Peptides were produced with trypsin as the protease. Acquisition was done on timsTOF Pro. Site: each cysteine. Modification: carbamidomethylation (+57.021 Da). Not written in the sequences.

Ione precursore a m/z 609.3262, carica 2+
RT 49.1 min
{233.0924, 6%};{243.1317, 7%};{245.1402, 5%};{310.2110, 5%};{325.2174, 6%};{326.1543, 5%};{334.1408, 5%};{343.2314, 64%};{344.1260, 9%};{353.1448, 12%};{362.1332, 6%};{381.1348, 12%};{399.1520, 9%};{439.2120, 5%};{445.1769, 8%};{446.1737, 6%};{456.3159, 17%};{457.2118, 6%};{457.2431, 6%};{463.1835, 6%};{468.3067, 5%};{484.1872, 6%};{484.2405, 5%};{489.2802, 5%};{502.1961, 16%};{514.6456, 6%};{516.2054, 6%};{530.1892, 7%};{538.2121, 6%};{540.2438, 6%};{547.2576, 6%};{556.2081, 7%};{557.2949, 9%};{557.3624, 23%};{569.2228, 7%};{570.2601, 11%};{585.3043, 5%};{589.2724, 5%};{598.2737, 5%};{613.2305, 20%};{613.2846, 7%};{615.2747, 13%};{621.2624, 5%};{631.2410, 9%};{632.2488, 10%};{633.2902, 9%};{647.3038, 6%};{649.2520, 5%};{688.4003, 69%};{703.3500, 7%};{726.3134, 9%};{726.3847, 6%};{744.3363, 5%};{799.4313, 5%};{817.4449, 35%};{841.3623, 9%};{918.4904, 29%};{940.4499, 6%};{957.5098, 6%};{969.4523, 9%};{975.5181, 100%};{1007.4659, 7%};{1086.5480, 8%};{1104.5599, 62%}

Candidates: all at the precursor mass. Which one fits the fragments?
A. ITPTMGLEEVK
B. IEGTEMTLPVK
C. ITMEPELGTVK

Selected: B, IEGTEMTLPVK. Matching the b and y ions to the spectrum gives 1 for A, 9 for B and 1 for C.

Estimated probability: 0.99
Labelled peaks:
- 233.0924: MT internal
- 243.1317: b2+
- 310.2110: LPV internal
- 343.2314: y3+
- 344.1260: TEM-H2O internal
- 362.1332: TEM internal
- 456.3159: y4+
- 463.1835: TEMT internal
- 557.3624: y5+
- 688.4003: y6+
- 799.4313: y7-H2O+
- 817.4449: y7+
- 918.4904: y8+
- 957.5098: y9-H2O+
- 975.5181: y9+
- 1086.5480: y10-H2O+
- 1104.5599: y10+